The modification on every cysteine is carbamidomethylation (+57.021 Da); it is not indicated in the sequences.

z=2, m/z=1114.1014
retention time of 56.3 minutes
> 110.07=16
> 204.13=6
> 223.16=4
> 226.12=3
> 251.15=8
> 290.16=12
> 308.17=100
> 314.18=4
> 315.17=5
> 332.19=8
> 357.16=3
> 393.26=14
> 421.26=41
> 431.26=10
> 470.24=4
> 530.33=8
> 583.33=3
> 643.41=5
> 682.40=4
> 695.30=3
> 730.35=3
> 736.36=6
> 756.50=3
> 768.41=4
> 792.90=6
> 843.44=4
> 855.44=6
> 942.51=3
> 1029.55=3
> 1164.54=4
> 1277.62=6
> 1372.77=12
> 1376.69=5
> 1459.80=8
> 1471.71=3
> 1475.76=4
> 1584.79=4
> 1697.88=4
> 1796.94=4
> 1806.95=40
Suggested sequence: GLHLPSYSPYPQMIIVVQGK, very high
Formula: C104H163N25O27S
Monoisotopic mass: 2226.1871 Da
Mass error: +0.5 ppm
Matched intensity: 93%
Bond coverage: 10 of 19
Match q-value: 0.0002
Protein's organism: Glycine max
Specificity: one end was not made by the enzyme
Ions assigned:
> 110.07=16 [H immonium]
> 204.13=6 [y2]
> 223.16=4 [LH-CO internal]
> 226.12=3 [PQ internal]
> 251.15=8 [LH internal]
> 290.16=12 [b3-H2O]
> 308.17=100 [b3]
> 314.18=4 [y3-H2O]
> 315.17=5 [y3-NH3]
> 332.19=8 [y3]
> 357.16=3 [PQM internal]
> 393.26=14 [a4]
> 421.26=41 [b4]
> 431.26=10 [y4]
> 470.24=4 [PQMI internal]
> 530.33=8 [y5]
> 583.33=3 [PQMII internal]
> 643.41=5 [y6]
> 682.40=4 [PQMIIV internal]
> 695.30=3 [PSYSPY internal]
> 730.35=3 [PYPQMI internal]
> 736.36=6 [b13 2+]
> 756.50=3 [y7]
> 768.41=4 [b7]
> 792.90=6 [b14 2+]
> 843.44=4 [?]
> 855.44=6 [b8]
> 942.51=3 [?]
> 1029.55=3 [?]
> 1164.54=4 [?]
> 1277.62=6 [?]
> 1372.77=12 [y12]
> 1376.69=5 [?]
> 1459.80=8 [y13]
> 1471.71=3 [b13]
> 1475.76=4 [?]
> 1584.79=4 [b14]
> 1697.88=4 [b15]
> 1796.94=4 [b16]
> 1806.95=40 [y16]

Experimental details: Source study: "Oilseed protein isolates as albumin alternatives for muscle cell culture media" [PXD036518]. Conditions of this sample: organism: Glycine max; material: soybean protein isolate; extract: alkaline extraction, acid precipitation, soluble at pH 7.2, ultrafiltration 3 kDa. Digested with trypsin. Fragmentation by HCD; spectra measured on Orbitrap Exploris 480.